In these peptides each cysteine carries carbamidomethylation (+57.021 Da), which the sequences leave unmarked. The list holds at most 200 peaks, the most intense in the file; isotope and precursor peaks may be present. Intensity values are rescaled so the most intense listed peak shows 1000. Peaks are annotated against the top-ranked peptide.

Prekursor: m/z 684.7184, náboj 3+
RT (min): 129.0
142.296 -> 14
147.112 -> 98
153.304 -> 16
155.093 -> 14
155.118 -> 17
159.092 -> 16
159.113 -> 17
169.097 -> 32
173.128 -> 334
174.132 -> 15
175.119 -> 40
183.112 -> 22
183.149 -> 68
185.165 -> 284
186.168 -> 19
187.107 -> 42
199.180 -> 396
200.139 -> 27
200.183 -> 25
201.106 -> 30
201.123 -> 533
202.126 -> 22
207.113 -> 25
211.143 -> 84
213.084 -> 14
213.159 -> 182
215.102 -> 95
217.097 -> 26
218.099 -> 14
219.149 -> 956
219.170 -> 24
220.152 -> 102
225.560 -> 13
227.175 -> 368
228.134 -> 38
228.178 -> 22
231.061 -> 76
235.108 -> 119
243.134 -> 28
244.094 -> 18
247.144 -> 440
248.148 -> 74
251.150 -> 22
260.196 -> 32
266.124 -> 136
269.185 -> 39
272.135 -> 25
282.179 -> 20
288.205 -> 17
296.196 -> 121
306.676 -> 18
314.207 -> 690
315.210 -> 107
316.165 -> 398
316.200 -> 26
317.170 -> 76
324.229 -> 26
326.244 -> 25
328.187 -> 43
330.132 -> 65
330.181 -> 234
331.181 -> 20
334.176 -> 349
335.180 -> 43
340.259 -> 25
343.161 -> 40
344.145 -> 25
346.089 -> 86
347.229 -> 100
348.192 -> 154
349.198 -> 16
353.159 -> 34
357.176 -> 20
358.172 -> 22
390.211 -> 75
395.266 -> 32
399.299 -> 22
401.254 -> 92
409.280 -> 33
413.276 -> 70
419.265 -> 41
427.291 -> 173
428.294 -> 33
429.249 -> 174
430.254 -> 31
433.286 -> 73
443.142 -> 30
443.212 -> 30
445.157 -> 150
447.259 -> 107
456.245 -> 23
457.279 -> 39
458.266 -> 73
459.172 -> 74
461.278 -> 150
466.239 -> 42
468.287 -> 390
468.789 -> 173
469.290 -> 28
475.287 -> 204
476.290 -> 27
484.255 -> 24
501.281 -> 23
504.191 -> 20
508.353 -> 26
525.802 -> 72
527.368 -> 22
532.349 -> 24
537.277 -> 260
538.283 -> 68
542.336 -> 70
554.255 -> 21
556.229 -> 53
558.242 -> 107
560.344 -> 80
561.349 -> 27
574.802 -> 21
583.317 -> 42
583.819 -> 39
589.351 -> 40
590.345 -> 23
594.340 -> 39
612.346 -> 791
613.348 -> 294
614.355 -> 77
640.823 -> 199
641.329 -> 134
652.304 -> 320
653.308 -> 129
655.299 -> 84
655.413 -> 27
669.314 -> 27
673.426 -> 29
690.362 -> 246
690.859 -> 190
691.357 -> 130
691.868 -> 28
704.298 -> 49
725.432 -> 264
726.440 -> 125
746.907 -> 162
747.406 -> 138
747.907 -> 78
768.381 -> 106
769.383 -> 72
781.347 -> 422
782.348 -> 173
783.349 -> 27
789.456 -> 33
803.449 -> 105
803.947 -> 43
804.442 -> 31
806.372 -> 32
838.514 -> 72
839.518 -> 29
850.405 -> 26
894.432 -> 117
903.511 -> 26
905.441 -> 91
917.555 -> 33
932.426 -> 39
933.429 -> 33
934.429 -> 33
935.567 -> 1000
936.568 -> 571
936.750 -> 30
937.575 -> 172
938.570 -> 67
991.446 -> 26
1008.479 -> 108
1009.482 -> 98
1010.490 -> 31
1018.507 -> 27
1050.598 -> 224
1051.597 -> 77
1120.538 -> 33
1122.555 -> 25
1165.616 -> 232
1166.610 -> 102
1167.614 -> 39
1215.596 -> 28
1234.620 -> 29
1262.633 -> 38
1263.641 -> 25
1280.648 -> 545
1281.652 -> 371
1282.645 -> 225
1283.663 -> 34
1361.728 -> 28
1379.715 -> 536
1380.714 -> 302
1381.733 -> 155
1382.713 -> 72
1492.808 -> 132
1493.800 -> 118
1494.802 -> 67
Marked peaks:
147.112 → y1
260.196 → y2
347.229 → y3
475.287 → y4
612.346 → y5
306.676 → y5++
725.432 → y6
838.514 → y7
935.567 → y8
468.287 → y8++
1050.598 → y9
525.802 → y9++
1165.616 → y10
583.317 → y10++
1280.648 → y11
640.823 → y11++
1379.715 → y12
690.362 → y12++
1492.808 → y13
746.907 → y13++
803.449 → y14++
903.511 → y16++
247.144 → b2
334.176 → b3
447.259 → b4
560.344 → b5
673.426 → b6
457.279 → y4-H2O
458.266 → y4-NH3
594.340 → y5-H2O
917.555 → y8-H2O
574.802 → y10-NH3++
1262.633 → y11-H2O
316.165 → b3-H2O
429.249 → b4-H2O
542.336 → b5-H2O
655.413 → b6-H2O
219.149 → a2
419.265 → a4
532.349 → a5
183.149 → internal-PL-CO
185.165 → internal-IV-CO
187.107 → internal-VD-CO
199.180 → internal-LL-CO
207.113 → internal-FS-CO
211.143 → internal-PL
213.159 → internal-IV
215.102 → internal-VD
217.097 → internal-FS-H2O
227.175 → internal-LL
231.061 → internal-DD
235.108 → internal-FS
251.150 → internal-IH
266.124 → internal-HQ
296.196 → internal-SLL-H2O
314.207 → internal-SLL
324.229 → internal-PLI
326.244 → internal-LIV
328.187 → internal-IVD
330.132 → internal-VDD
330.181 → internal-FSL-H2O
340.259 → internal-LLI
346.089 → internal-DDD
348.192 → internal-FSL
353.159 → internal-HQS
427.291 → internal-SLLI
443.142 → internal-DDDP
443.212 → internal-IVDD
445.157 → internal-VDDD
461.278 → internal-FSLL
466.239 → internal-IHQS
186.168 → internal-IV-CO iso1
200.183 → internal-LL-CO iso1
220.152 → a2 iso1
228.178 → internal-LL iso1
248.148 → b2 iso1
315.210 → internal-SLL iso1
317.170 → b3-H2O iso1
335.180 → b3 iso1
349.198 → internal-FSL iso1
428.294 → internal-SLLI iso1
430.254 → b4-H2O iso1
468.789 → y8++ iso1
469.290 → y8++ iso2
476.290 → y4 iso1
561.349 → b5 iso1
583.819 → y10++ iso1
613.348 → y5 iso1
614.355 → y5 iso2
641.329 → y11++ iso1
690.859 → y12++ iso1
691.357 → y12++ iso2
726.440 → y6 iso1
747.406 → y13++ iso1
747.907 → y13++ iso2
803.947 → y14++ iso1
804.442 → y14++ iso2
839.518 → y7 iso1
936.568 → y8 iso1
937.575 → y8 iso2
1051.597 → y9 iso1
1166.610 → y10 iso1
1167.614 → y10 iso2
1263.641 → y11-H2O iso1
1281.652 → y11 iso1
1282.645 → y11 iso2
1380.714 → y12 iso1
1493.800 → y13 iso1
1494.802 → y13 iso2
Candidate peptides:
  VFSLLIVDDDPLIHQSLK (confidence 0.99)
Modified residues: none
Chemical formula: C95H154N22O28
Calculated mass: 2051.1303 Da
Matched intensity: 76%
Bonds covered: 16 of 17
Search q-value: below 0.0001
Taxon: Bdellovibrio bacteriovorus
Probable co-eluting peptide: LSSSVDDIDLNLEDFTNR [z=3] - y1 175.119, b2 201.123, y3 390.211, y4 537.277, y5 652.304, y6 781.347, y7 894.432, b9 932.426, y8 1008.479

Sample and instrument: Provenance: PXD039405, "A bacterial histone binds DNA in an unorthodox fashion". Sample conditions: organism: Bdellovibrio bacteriovorus; material: cells; extract: whole cell extract; method: Q Exactive, HCD, 120 min gradient. Enzyme: trypsin. Fragmentation used: HCD.